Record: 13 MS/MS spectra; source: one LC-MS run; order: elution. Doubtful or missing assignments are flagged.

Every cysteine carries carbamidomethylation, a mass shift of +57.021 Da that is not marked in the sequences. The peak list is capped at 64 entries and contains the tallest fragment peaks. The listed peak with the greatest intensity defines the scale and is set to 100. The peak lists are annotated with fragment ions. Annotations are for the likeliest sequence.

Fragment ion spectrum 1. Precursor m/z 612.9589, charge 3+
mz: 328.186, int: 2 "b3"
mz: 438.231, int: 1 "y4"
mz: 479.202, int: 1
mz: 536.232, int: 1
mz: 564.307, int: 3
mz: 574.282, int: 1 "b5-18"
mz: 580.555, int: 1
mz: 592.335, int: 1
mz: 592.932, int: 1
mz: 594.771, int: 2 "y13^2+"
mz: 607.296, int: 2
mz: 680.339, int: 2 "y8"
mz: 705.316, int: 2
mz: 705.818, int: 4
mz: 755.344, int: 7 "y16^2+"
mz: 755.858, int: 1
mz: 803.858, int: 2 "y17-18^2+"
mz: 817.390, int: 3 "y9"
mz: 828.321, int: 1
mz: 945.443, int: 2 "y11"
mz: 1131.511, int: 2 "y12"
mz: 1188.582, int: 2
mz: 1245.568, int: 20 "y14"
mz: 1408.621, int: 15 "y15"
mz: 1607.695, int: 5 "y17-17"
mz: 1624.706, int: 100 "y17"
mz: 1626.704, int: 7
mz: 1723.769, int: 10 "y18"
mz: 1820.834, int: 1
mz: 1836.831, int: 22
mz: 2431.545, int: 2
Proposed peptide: IVDTYGGWGAHGGGAFSGK
Confidence in the match: very strong

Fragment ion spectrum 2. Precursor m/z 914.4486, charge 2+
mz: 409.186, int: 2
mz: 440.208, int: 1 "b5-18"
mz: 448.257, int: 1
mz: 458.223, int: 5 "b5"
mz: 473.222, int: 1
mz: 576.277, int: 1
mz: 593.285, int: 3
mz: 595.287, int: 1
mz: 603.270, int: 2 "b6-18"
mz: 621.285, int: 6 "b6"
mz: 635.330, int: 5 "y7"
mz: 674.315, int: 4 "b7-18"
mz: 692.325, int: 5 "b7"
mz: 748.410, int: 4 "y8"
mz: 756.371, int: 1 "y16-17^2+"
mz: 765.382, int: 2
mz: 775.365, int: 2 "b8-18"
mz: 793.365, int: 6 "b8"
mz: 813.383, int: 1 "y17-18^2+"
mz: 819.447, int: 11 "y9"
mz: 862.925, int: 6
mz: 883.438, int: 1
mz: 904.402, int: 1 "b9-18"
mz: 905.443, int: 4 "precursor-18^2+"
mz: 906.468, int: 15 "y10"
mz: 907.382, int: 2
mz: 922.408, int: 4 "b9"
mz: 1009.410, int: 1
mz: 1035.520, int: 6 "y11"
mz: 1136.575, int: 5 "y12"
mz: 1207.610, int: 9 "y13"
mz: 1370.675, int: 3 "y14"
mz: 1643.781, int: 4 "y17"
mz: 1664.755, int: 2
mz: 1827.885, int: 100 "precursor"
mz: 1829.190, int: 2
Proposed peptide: LADGTYATESALTSSAAAK
Confidence in the match: very strong

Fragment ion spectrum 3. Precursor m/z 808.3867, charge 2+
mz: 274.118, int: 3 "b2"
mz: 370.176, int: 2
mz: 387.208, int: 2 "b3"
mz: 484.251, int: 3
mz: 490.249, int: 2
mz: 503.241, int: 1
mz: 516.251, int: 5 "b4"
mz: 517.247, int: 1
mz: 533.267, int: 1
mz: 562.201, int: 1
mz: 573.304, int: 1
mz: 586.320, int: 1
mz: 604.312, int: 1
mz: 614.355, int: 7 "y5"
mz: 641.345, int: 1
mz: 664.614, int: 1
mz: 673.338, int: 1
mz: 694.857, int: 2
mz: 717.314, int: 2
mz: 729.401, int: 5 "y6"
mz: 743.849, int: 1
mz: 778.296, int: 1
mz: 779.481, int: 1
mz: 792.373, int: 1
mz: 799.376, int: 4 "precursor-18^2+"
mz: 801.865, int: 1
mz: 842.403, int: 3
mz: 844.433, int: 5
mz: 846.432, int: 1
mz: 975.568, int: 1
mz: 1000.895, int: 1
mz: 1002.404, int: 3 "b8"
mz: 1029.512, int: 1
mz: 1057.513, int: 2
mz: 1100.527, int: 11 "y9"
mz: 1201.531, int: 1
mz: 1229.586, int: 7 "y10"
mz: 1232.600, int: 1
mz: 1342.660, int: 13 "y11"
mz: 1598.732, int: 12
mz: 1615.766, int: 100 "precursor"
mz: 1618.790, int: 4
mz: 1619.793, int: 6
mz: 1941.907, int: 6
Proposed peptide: CLLEQENDPTQLR
Confidence in the match: moderate

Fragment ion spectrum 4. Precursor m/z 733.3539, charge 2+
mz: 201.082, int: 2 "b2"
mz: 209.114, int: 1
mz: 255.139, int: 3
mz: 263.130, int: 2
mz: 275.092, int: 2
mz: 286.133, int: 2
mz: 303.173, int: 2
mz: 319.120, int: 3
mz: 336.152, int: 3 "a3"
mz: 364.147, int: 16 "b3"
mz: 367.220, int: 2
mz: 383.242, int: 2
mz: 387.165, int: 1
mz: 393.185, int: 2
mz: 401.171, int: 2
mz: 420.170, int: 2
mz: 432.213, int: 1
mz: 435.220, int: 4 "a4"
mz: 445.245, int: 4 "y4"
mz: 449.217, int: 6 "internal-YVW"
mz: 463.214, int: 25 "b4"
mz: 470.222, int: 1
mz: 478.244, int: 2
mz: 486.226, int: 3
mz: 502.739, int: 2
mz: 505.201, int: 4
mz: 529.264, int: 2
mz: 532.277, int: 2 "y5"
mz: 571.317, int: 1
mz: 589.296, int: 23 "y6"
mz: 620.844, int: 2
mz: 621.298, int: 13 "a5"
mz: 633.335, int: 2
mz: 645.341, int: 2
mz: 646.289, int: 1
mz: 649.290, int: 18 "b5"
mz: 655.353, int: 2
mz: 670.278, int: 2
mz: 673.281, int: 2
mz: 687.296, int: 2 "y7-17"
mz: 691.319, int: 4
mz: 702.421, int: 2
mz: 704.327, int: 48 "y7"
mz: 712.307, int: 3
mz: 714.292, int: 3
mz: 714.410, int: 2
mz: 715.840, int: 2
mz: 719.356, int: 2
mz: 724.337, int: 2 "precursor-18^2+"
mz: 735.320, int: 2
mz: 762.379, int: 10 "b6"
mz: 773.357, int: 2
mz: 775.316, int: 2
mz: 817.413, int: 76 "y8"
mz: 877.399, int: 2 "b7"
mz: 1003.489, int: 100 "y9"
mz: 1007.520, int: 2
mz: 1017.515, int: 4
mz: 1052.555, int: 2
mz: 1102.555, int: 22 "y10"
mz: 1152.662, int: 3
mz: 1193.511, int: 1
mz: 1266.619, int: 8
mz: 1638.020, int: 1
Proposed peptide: AEYVWIDGSNGVR
Confidence in the match: very strong

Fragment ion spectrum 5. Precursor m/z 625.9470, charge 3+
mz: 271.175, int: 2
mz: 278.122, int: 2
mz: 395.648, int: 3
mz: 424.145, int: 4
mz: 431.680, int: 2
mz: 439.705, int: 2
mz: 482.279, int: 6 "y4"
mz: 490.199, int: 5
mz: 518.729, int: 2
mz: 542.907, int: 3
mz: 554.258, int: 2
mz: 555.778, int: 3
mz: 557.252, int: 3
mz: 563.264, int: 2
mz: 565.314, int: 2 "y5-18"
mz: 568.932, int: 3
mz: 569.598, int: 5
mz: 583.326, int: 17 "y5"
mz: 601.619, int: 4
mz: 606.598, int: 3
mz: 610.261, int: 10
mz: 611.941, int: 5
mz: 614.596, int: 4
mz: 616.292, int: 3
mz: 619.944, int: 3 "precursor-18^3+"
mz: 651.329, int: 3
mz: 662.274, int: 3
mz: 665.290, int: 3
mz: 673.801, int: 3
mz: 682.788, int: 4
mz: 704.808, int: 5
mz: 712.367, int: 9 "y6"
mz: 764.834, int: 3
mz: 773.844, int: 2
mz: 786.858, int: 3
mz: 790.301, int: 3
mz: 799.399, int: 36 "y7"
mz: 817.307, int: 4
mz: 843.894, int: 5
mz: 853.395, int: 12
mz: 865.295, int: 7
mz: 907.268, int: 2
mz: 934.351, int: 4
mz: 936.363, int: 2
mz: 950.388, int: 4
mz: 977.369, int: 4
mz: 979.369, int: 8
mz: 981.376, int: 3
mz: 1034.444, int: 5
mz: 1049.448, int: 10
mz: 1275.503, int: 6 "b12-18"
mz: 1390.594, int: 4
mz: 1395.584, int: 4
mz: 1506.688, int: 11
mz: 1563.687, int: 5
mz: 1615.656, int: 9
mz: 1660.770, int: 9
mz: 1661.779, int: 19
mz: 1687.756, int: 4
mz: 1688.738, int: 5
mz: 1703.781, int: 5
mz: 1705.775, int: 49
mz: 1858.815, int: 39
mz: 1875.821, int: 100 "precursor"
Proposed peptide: GNPTVEVDLVSETGLHR, carrying an iron(III) ion in place of three protons (+52.911 Da) at an undetermined site
Confidence in the match: weak

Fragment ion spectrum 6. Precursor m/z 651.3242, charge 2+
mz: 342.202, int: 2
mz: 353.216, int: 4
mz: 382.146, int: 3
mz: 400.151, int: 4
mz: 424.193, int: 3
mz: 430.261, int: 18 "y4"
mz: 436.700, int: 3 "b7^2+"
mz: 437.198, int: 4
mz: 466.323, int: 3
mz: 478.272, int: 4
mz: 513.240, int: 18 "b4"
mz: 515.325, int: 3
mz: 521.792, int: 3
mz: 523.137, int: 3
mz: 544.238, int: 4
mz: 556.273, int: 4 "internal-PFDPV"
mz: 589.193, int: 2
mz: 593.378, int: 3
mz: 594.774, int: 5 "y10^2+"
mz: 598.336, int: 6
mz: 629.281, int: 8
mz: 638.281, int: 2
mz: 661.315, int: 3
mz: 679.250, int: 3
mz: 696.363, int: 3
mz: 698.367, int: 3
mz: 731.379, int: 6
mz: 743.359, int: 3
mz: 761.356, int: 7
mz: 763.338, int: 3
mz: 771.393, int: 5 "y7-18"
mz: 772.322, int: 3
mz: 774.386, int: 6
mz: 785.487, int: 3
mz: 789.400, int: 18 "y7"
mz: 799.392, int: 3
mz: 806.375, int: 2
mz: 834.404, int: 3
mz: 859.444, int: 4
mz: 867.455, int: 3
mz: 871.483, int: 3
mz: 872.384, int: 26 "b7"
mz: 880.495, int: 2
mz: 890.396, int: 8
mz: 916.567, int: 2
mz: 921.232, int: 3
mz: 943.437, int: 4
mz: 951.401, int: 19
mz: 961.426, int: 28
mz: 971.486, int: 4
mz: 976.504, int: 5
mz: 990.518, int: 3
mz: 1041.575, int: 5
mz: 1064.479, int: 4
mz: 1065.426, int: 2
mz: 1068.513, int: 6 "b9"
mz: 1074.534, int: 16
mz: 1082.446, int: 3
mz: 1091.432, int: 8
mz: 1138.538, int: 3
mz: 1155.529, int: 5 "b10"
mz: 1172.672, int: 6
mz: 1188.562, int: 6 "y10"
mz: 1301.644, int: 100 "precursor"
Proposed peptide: IDFHPFDPVSK
Confidence in the match: very strong

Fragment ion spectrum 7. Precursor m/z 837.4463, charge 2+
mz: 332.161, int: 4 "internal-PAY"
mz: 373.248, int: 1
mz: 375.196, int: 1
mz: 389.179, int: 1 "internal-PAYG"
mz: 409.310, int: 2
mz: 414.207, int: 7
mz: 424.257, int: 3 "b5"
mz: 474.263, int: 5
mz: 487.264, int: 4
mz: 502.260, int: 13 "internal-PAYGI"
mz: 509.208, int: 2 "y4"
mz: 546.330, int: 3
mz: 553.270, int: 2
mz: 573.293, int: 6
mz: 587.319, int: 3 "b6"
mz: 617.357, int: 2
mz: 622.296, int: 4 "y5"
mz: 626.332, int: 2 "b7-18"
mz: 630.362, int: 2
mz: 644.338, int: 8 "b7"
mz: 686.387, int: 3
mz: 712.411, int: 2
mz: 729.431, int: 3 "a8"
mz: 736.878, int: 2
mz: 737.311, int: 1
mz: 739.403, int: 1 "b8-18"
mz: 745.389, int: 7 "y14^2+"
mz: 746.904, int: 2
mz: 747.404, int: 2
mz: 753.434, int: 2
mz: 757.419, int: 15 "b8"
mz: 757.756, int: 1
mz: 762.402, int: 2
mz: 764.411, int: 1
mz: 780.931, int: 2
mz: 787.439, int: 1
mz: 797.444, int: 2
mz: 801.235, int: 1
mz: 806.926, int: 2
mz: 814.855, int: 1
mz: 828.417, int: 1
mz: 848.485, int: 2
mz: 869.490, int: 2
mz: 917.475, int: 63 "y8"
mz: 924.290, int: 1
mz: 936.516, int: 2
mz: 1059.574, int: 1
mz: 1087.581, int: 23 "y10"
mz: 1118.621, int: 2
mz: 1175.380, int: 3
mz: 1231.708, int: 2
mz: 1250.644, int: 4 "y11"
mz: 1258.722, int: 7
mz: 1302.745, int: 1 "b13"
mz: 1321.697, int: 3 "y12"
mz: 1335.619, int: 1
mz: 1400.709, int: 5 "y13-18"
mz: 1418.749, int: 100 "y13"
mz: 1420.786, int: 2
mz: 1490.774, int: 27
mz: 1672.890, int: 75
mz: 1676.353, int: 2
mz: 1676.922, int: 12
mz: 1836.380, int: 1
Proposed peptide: AIAPAYGIPVVLHTDH
Confidence in the match: very strong

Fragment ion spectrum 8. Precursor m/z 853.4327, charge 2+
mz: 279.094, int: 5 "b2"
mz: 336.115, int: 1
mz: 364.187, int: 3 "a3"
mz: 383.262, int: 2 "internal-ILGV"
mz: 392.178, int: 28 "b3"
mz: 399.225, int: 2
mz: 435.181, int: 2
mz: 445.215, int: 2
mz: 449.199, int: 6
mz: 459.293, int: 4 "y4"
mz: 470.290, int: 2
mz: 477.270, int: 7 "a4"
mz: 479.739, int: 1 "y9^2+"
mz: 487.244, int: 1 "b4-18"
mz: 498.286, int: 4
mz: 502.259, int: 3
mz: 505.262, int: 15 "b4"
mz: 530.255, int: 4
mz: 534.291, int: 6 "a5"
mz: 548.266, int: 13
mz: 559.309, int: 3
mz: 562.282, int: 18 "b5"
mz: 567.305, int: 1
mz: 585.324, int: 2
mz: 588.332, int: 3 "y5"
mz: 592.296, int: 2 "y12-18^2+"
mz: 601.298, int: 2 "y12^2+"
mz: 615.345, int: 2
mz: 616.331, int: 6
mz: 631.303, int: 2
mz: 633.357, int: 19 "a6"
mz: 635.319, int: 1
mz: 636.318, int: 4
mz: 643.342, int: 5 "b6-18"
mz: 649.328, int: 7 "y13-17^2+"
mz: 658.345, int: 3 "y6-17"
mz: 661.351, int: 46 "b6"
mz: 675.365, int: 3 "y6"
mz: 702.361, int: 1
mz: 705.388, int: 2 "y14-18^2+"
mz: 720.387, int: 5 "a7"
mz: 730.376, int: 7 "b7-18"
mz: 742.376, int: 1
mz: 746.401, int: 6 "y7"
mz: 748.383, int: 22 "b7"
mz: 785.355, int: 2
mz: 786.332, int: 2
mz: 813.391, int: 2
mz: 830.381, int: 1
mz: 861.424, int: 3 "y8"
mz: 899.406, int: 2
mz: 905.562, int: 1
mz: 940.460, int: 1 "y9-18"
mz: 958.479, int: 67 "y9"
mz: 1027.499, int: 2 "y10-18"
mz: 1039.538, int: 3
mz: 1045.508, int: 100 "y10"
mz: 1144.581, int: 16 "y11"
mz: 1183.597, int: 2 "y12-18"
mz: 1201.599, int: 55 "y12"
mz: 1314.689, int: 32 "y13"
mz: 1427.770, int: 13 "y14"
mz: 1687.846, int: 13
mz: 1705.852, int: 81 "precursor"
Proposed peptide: YDILGVSPDASEAQLK
Confidence in the match: very strong

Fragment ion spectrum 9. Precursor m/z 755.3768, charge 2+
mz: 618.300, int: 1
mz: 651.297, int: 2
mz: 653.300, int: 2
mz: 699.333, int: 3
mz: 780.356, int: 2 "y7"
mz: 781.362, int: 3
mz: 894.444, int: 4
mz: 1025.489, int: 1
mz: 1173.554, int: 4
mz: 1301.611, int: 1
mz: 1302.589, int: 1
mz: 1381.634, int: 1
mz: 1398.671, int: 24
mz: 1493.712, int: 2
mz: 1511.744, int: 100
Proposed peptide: IPQFMLQGGDFTR
Confidence in the match: weak

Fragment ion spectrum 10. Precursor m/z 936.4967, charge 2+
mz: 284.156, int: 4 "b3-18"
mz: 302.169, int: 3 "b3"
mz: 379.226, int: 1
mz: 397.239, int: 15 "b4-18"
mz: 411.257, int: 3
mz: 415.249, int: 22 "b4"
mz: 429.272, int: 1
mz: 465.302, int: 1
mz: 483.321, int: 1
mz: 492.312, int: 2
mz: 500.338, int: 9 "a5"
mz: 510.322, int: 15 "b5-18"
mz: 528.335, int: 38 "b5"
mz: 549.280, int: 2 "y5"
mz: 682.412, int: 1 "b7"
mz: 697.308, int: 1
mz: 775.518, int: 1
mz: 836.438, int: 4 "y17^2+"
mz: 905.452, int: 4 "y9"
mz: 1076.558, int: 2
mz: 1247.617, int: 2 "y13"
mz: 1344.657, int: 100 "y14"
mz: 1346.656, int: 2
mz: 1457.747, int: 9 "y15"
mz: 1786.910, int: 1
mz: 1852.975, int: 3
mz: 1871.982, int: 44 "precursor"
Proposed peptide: TVTLIPGDGIGAEVSESVK
Confidence in the match: strong

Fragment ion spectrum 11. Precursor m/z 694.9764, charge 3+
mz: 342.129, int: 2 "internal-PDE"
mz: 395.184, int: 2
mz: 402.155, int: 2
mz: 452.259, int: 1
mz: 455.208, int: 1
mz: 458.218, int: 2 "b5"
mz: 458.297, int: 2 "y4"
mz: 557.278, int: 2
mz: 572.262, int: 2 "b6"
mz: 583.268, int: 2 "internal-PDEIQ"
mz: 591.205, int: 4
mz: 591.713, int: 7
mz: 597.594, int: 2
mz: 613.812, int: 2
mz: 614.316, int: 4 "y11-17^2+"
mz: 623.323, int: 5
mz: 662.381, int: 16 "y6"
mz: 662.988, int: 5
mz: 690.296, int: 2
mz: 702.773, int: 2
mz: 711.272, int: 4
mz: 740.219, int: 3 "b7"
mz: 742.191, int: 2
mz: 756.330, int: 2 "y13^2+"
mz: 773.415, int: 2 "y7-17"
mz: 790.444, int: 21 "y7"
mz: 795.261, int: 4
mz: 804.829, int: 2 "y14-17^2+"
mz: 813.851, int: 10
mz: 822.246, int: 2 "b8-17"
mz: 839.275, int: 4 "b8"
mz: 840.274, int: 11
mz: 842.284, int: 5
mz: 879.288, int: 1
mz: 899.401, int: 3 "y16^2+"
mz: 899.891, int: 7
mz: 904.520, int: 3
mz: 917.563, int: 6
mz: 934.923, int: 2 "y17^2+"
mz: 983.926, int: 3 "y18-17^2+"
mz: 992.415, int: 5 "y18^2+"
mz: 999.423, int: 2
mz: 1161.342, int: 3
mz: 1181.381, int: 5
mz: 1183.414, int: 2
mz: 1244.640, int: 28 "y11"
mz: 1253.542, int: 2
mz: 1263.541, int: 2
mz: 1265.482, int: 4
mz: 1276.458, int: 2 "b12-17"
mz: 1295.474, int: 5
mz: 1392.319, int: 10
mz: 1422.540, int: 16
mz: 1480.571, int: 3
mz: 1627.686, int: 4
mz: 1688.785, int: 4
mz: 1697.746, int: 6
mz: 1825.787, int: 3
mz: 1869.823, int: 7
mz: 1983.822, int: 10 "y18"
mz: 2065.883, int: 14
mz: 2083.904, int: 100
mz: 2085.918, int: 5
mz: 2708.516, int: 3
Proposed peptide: VDATANDVPDEIQGFPTIK with an iron(III) ion in place of three protons (+52.911 Da) (unlocalised)
Confidence in the match: strong

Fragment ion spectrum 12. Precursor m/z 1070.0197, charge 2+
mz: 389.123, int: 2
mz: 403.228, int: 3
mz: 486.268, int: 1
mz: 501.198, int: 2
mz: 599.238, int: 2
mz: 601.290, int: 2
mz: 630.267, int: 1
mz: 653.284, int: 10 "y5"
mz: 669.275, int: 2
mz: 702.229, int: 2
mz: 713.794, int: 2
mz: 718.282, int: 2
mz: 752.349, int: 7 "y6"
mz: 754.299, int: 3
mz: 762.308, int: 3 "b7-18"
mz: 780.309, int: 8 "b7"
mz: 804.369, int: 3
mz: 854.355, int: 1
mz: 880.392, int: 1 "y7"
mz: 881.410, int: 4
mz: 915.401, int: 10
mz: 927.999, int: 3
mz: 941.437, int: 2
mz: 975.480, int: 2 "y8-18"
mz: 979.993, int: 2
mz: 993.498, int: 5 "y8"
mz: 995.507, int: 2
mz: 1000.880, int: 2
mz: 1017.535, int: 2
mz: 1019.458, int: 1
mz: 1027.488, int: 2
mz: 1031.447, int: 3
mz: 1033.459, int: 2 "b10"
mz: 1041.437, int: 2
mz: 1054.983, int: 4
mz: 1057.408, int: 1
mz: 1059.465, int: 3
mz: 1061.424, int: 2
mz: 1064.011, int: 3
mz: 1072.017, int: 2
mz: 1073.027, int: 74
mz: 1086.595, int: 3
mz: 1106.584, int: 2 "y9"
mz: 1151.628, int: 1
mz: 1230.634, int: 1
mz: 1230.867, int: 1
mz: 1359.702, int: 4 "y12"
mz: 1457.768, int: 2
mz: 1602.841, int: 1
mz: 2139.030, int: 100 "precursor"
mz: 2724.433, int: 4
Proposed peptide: STFSDNQPGVLIQVYEGER
Confidence in the match: strong

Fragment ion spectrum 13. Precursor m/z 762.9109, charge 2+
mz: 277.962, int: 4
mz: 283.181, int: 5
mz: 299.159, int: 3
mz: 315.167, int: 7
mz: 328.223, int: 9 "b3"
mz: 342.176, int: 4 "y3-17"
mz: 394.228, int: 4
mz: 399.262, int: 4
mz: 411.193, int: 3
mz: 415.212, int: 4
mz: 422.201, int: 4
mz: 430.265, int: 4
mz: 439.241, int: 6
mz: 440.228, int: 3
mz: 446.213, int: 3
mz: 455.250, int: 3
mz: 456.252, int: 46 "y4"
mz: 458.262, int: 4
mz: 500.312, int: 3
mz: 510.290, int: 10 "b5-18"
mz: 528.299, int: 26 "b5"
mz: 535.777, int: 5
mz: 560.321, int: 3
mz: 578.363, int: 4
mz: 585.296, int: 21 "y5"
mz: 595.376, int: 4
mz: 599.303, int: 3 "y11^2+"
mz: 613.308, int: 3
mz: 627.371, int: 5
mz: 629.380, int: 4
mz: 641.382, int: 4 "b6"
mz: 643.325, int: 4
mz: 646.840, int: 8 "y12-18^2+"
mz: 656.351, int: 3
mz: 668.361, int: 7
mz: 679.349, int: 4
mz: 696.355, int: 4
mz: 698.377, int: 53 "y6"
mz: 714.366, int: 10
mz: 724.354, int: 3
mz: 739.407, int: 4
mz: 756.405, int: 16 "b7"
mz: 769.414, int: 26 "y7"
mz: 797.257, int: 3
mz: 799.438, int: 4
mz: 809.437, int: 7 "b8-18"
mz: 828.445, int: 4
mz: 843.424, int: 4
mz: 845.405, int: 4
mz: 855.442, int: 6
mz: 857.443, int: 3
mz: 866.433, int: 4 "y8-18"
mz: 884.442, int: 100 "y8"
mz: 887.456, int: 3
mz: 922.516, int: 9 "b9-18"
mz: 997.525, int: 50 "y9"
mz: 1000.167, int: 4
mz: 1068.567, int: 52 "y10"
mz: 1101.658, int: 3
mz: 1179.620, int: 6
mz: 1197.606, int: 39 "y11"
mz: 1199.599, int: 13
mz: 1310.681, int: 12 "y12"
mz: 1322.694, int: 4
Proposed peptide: TLLEAIDAIEPPSR
Confidence in the match: very strong

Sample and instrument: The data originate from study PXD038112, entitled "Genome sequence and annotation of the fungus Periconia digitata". Biological source: Periconia digitata. Experimental condition: strain: Y3 (CNCM I-4278); material: mycelium. Peptides were produced with trypsin as the protease. The mass spectrometer used for acquisition was timsTOF Pro.